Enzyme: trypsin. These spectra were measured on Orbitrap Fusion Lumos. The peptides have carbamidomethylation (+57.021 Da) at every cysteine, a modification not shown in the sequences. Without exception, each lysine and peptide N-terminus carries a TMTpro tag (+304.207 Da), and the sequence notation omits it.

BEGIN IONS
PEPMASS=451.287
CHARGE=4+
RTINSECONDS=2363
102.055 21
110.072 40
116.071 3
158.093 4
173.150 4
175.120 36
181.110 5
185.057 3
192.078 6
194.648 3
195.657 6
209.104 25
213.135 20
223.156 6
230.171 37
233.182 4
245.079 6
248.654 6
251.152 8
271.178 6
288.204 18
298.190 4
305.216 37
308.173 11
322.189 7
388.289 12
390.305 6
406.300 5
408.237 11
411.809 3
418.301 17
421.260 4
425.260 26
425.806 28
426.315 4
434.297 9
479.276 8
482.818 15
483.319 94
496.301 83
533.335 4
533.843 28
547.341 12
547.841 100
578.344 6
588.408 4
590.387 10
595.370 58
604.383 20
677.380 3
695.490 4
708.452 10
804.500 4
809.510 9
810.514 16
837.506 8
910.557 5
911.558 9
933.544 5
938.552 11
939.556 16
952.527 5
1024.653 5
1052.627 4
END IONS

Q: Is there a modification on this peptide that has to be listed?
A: No, none.

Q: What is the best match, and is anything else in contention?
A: LKDEIVAHLR
Probability correct: 99%

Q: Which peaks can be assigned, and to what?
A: 175.12 (y1+), 288.20 (y2+), 425.26 (y3+), 213.14 (y3++), 496.30 (y4+), 248.65 (y4++), 595.37 (y5+), 298.19 (y5++), 708.45 (y6+), 837.51 (y7+), 952.53 (y8+), 418.30 (b1+), 425.81 (b2++), 483.32 (b3++), 547.84 (b4++), 604.38 (b5++), 158.09 (y1-NH3+), 271.18 (y2-NH3+), 408.24 (y3-NH3+), 479.28 (y4-NH3+), 578.34 (y5-NH3+), 390.31 (a1+), 181.11 (int AH-CO), 209.10 (int AH), 223.16 (int HL-CO), 245.08 (int DE), 251.15 (int HL), 308.17 (int VAH), 322.19 (int AHL), 421.26 (int IVAH), 677.38 (int KDE), 102.06 (imm(E)), 110.07 (imm(H)), 305.22 (tag ion)